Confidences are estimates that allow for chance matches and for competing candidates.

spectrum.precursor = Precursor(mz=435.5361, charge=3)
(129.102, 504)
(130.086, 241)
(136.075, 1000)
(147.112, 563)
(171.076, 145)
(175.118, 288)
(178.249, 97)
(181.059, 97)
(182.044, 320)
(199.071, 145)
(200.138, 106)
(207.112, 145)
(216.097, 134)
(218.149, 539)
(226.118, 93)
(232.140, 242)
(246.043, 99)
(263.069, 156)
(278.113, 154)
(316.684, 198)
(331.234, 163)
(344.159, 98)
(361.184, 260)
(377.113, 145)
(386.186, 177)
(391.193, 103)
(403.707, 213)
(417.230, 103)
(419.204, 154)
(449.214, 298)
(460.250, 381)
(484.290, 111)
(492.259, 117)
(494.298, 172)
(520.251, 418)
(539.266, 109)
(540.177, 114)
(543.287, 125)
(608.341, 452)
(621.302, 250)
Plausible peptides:
#1 YKENYM[Oxidation]VEGR, very likely
Elemental formula: C56H85N15O19S; Calculated mass: 1303.5867 Da; Error: -0.2 ppm; Explained intensity: 26%; Bonds covered: 4 of 9; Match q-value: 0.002; Precursor neutral mass: 1303.586 Da
Marked peaks:
Y immonium 136.075
y1 175.118
y2 232.140
y3-NH3 344.159
y3 361.184
y4 460.250
y5-CH4SO 543.287
Another precursor seems to contribute: DM[Oxidation]NYIAK/2 at m/z 435.70, with y1 147.112, y2 218.149, b2 263.069, y3 331.234, b3 377.113, y4 494.298, b4 540.177, y5 608.341

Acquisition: Proteolysis was carried out with trypsin. Which fragmentation method? HCD.